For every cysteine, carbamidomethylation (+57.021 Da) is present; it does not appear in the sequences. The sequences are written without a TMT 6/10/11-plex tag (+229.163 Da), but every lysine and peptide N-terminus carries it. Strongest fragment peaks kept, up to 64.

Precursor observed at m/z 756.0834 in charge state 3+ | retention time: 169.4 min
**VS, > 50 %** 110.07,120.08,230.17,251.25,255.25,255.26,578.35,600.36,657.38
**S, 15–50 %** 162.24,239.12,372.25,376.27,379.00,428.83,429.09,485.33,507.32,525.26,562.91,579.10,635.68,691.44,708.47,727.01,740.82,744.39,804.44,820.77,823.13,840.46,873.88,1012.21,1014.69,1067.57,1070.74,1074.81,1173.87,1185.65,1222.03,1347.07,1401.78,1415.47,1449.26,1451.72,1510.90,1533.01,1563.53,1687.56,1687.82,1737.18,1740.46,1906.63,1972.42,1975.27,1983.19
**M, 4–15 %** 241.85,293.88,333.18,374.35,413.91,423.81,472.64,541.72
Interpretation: AALN[+0.9840]GFFGSLTHELAMK (firm)
Theoretical neutral mass: 2265.2233 Da
Explained intensity: 30%
Bond coverage: 9 of 16
Species: Cyprinodon variegatus
Peak annotations: 110.07: H immonium, 120.08: F immonium, 230.17: cleaved tag, 372.25: b2+, 376.27: y1+, 485.33: b3+, 507.32: y2+, 578.35: y3+, 600.36: b4+, 657.38: b5+, 691.44: y4+, 804.44: b6+

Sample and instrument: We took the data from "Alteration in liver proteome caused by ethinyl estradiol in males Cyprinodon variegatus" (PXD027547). The sample comes from Cyprinodon variegatus. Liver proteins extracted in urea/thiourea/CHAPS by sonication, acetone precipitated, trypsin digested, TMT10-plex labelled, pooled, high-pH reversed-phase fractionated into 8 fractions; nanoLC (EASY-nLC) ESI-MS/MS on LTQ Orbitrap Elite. Conditions of this sample: run type: fraction series; material: liver; sex: male; TMT mix: 5 ethinyl estradiol 100 ng/L pools and 5 solvent control (DMSO) pools; time: 7 days exposure. The sample was digested using trypsin. The peptides were measured on LTQ Orbitrap Elite.